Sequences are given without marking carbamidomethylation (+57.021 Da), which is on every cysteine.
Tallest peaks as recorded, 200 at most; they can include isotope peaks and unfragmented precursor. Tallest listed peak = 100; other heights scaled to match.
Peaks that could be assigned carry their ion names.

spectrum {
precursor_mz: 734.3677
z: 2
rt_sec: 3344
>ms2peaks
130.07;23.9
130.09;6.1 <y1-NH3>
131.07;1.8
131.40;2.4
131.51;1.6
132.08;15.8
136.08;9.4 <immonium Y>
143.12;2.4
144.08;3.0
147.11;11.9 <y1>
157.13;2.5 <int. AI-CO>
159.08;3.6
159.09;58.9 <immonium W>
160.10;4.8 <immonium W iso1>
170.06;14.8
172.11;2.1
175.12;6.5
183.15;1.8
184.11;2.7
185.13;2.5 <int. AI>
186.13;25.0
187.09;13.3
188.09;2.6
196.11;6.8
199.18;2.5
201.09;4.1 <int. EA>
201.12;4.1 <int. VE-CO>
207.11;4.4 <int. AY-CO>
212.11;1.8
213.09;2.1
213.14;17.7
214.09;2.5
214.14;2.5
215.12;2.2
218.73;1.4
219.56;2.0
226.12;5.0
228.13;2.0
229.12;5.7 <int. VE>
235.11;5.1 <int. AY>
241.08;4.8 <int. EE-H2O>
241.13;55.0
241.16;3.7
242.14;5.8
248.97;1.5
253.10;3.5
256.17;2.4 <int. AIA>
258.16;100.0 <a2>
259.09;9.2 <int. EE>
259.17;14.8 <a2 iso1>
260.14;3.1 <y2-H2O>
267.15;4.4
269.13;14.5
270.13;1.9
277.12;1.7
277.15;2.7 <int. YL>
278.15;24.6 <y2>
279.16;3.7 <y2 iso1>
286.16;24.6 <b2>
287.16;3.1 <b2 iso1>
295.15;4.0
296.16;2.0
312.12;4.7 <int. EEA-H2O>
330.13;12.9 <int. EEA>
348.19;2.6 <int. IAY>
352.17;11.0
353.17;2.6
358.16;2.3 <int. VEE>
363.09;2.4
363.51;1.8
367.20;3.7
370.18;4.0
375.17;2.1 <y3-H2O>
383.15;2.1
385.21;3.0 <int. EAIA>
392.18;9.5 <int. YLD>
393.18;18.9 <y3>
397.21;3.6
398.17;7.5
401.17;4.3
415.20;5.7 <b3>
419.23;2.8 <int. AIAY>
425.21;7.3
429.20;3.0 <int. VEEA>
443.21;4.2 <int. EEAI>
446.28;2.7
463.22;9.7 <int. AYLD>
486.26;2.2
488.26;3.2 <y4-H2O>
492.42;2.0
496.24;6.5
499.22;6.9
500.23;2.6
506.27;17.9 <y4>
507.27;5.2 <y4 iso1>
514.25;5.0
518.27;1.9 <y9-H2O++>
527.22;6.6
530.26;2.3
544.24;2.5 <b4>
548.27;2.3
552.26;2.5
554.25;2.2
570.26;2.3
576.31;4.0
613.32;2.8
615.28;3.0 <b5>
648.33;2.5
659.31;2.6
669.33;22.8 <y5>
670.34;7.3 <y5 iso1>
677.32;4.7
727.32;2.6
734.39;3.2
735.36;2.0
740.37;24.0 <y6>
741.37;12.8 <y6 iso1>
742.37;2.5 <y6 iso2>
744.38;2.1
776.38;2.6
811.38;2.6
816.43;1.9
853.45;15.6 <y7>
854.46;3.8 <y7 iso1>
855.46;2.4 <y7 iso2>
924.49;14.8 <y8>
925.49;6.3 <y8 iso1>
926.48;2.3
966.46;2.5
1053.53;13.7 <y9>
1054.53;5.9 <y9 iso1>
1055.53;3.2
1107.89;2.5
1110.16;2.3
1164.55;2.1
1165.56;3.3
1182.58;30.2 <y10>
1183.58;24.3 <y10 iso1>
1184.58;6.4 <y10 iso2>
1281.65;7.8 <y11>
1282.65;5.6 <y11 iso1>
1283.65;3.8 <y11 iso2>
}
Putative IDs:
1) WVEEAIAYLDMK	99%
PTMs: none
Calculated monoisotopic mass: 1466.7116 Da
Precursor error: +6.3 ppm
Bonds covered: 11 of 11
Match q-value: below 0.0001
Protein: C-C motif chemokine 7 (Ccl7, Q03366)
Residues: 80-91
Organism: Mus musculus

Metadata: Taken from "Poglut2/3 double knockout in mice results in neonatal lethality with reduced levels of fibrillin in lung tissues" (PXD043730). Sample origin: Mus musculus. Protein cleavage by trypsin. The fragmentation method was HCD, and the measurements were made on Q Exactive.